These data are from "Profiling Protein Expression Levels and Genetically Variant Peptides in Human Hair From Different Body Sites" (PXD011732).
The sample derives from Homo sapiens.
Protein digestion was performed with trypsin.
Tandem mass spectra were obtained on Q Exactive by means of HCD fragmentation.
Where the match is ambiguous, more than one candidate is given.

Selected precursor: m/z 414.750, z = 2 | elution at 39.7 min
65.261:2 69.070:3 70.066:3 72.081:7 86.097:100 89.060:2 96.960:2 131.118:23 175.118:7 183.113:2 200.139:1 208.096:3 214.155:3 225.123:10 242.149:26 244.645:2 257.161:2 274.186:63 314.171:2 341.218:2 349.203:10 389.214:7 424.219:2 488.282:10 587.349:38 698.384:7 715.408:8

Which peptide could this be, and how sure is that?
1. IQVVDVR [almost certain]

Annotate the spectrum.
y1 +R 175.118
y2 +V 274.186
y3 +D 389.214
y4 +V 488.282
y4 2+ 244.645
y5 +V 587.349
y6 +Q 715.408
b2 +IQ 242.149
b3 +V 341.218
y2-NH3 257.161
y6-NH3 698.384
y6-H2O 2+ 349.203
b2-NH3 225.123
a2 214.155
int(VVD) 314.171
imm(V) 72.081
imm(L/I) 86.097

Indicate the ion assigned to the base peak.
m/z 86.097 is due to imm(L/I), that is, the immonium ion of leucine or isoleucine.

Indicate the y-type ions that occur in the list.
y1, y2, y3, y4, y5 and y6.

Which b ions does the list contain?
b2 and b3.

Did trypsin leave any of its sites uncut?
Count: 0.